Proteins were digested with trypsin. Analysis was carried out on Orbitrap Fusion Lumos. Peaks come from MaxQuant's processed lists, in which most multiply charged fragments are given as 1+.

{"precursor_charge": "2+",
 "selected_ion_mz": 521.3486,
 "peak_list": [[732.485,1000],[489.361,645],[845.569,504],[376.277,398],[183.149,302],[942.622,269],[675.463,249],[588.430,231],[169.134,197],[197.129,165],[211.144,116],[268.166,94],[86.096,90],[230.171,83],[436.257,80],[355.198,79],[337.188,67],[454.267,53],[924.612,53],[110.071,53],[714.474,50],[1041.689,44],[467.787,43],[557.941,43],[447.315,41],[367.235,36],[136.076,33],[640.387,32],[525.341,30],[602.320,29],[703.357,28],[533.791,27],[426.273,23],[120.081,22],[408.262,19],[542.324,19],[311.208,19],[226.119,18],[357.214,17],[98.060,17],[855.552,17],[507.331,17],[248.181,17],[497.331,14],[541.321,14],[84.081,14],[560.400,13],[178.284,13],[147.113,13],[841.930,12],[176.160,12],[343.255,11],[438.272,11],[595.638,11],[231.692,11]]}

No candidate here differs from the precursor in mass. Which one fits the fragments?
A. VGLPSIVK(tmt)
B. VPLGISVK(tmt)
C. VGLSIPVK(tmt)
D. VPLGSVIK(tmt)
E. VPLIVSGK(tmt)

Option D.

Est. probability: 0.99
Ion assignments: 86.10 is imm(L/I), 169.13 is a2, 183.15 is PL-CO internal, 197.13 is b2, 211.14 is PL internal, 230.17 is intact tag, 268.17 is PLG internal, 355.20 is PLGS internal, 357.21 is LGSV internal, 367.24 is b4, 376.28 is y1, 426.27 is a5, 436.26 is b5-H2O, 454.27 is b5, 489.36 is y2, 588.43 is y3, 675.46 is y4, 714.47 is y5-H2O, 732.49 is y5, 845.57 is y6, 924.61 is y7-H2O, 942.62 is y7, 1041.69 is prec